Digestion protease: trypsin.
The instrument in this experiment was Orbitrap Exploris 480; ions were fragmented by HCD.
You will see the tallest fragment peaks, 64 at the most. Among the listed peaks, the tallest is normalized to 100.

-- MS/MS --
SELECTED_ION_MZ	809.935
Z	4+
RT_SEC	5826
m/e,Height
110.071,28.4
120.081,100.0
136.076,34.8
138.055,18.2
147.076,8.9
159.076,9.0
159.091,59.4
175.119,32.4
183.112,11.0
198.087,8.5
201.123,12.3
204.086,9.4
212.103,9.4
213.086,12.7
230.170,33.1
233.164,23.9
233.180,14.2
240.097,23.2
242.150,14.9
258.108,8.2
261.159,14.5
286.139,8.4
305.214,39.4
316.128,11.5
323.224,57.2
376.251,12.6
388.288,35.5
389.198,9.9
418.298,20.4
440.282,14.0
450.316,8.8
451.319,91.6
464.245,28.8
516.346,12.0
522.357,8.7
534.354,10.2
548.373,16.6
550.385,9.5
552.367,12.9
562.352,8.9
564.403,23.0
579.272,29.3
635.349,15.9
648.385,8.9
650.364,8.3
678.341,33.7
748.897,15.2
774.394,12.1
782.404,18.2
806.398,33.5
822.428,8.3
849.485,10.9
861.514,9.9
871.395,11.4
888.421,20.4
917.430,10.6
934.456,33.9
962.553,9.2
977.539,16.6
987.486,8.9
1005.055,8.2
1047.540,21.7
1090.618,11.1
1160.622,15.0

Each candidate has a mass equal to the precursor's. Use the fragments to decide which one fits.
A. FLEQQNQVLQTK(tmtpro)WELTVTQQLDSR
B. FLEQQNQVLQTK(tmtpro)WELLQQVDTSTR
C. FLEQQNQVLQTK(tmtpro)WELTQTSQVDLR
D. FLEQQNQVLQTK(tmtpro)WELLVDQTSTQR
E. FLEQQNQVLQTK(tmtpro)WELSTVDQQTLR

B, that is, FLEQQNQVLQTK(tmtpro)WELLQQVDTSTR. Count the b and y ions that match: 7 for A, 12 for B, 7 for C, 8 for D and 7 for E.

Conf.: 0.99
Peak labels:
120.081  immonium F
159.091  immonium W
175.119  y(1)
233.164  a(2)
261.159  b(2)
305.214  intact tag
464.245  y(4)
579.272  y(5)
678.341  y(6)
806.398  y(7)
861.514  K(tmtpro)WEL internal
871.395  b(7)-NH3
888.421  b(7)
917.430  y(8)-NH3
934.456  y(8)
987.486  b(8)
1005.055  y(14)^2
1047.540  y(9)
1160.622  y(10)